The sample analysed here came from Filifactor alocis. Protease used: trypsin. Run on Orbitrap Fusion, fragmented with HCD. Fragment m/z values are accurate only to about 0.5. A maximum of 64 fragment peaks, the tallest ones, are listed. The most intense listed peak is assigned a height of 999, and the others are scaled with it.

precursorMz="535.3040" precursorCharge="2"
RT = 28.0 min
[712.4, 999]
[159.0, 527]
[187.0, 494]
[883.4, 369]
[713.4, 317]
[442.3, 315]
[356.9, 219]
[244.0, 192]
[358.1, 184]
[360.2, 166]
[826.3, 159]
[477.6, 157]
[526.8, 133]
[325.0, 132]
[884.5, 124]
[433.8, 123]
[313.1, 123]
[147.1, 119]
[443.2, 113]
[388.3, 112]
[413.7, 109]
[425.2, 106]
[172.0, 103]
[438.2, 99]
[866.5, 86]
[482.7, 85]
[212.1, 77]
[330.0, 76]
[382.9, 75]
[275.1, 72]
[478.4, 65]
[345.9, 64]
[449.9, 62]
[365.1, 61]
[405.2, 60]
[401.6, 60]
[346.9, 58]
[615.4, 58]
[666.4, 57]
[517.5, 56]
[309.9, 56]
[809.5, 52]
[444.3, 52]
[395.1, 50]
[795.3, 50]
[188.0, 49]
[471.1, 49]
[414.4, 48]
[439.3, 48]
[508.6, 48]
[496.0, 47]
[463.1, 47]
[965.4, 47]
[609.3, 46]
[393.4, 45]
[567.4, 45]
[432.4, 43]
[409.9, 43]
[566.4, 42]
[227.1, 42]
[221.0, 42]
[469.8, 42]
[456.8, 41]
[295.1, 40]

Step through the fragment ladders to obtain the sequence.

For precursor m/z 535.3040 and charge 2+: neutral mass 1068.593 Da.

y ladder as read from the C-terminus, with water plus a proton (19.018) as the base:
y1 147.1: +128.1 = K/Q
y2 275.1: +128.0 = K/Q
y3 388.3: +113.2 = L/I
y5 615.4: +227.1 = tentatively A + R, or K/Q + V, or L/I + N, order unknown
y6 712.4: +97.0 = P
y7 826.3: +113.9 = N
y8 883.4: +57.1 = G
MH+ exceeds the last y ion by 186.2, corresponding to tentatively W, or A + D, or E + G, or S + V, order unknown

b-ion series, N-terminus onward, starting at 1.007 (a proton):
b ion 187.0: +186.0 = tentatively W, or A + D, or E + G, or S + V, order unknown
b ion 244.0: +57.0 = G
b ion 358.1: +114.1 = N
b ion 795.3: +437.2 = a stretch that the mass alone does not identify
What remains between the final b ion and the whole peptide (MH+, less water)? 256.3 = a gap consistent with K/Q + K/Q

Combined: {186.0}GNP{227.1}L(K/Q)(K/Q). These steps give only the mass of each gap. Any L could be I.

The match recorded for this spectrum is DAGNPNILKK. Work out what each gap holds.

Gap 186.0 -> DA (186.064)
Gap 227.1 -> NI (227.127)
Total: 1068.593 Da calculated, 1068.593 Da from the precursor.

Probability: 0.99
Peak labels: y1 +K = 147.1, y2 +K = 275.1, y3 +L = 388.3, y5 +NI = 615.4, y6 +P = 712.4, y6^2 = 356.9, y7 +N = 826.3, y7^2 = 413.7, y8 +G = 883.4, y8^2 = 442.3, y9^2 +A = 477.6, b2 +DA = 187.0, b3 +G = 244.0, b4 +N = 358.1, b8 = 795.3, y7-NH3 = 809.5, y8-NH3 = 866.5, a2 = 159.0, a4 = 330.0, y6 13C = 713.4, y8 13C = 884.5